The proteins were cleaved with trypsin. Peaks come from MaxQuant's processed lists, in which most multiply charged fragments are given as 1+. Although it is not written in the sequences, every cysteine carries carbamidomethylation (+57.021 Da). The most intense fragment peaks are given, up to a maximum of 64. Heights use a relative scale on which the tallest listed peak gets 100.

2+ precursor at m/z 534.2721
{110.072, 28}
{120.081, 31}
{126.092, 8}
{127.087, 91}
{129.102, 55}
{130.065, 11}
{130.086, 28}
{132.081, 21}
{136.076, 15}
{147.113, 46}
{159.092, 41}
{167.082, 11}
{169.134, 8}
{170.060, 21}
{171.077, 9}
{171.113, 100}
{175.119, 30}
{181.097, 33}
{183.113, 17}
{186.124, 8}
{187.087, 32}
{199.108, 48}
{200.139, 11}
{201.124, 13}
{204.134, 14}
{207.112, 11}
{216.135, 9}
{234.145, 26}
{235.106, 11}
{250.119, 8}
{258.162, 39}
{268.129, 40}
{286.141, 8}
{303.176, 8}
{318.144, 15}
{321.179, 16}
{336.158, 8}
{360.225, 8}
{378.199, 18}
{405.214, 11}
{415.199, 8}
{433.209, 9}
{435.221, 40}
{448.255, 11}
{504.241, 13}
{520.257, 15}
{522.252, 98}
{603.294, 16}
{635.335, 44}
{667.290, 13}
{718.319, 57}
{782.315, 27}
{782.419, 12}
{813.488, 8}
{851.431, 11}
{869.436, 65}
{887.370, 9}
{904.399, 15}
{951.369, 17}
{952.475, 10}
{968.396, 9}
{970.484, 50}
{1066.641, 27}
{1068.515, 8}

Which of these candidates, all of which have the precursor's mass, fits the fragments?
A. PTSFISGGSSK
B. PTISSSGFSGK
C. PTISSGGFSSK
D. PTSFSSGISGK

(A)
Tally of matched b and y ions: 12 for A, 6 for B, 7 for C and 10 for D.

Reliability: 99%
Ions assigned: F immonium at 120.081; y1-H2O at 129.102; y1-NH3 at 130.086; y1 at 147.113; a2 at 171.113; b2-H2O at 181.097; IS-H2O internal at 183.113; b2 at 199.108; IS internal at 201.124; SF-CO internal at 207.112; y2-H2O at 216.135; y2 at 234.145; SF internal at 235.106; b3-H2O at 268.129; b3 at 286.141; TSF-H2O internal at 318.144; y3 at 321.179; TSF internal at 336.158; y4 at 378.199; a4 at 405.214; b4-H2O at 415.199; b4 at 433.209; y5 at 435.221; y6-H2O at 504.241; y6 at 522.252; y7 at 635.335; y9-H2O at 851.431; y9 at 869.436; y10-H2O at 952.475; y10 at 970.484